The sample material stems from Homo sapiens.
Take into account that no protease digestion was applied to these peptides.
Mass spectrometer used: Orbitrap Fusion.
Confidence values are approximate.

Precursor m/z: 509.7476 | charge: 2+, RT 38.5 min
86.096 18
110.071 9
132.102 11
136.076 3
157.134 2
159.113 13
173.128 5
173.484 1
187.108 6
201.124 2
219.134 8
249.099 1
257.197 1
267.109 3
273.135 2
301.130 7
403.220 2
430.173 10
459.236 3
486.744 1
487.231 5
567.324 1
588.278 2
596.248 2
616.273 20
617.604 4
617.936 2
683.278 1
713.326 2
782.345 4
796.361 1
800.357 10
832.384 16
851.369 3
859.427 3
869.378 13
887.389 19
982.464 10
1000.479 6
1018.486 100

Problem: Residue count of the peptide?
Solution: 9 amino acid residues.

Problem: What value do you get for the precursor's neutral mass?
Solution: 1017.481 Da [(m/z − 1.00728) × 2].

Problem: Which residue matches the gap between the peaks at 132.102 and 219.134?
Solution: gap=87.032; residue=serine (S); residue mass=87.032

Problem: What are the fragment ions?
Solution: 1018.486 precursor, 616.273 b5, 887.389 b8, 86.096 Imm-L/I, 832.384 y7, 869.378 b8-H2O, 159.113 a2, 132.102 y1, 800.357 b7, 430.173 internal-YHE, 110.071 Imm-H, 219.134 y2, 301.130 internal-YH, 187.108 b2, 487.231 b4, 782.345 b7-H2O, 267.109 internal-HE, 459.236 a4, 136.076 Imm-Y, 713.326 b6, 588.278 a5, 201.124 y2-H2O, 403.220 y4, 273.135 internal-YH-CO, 249.099 internal-HE-H2O

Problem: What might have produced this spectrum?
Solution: {"SVYHEPSSI": 0.99}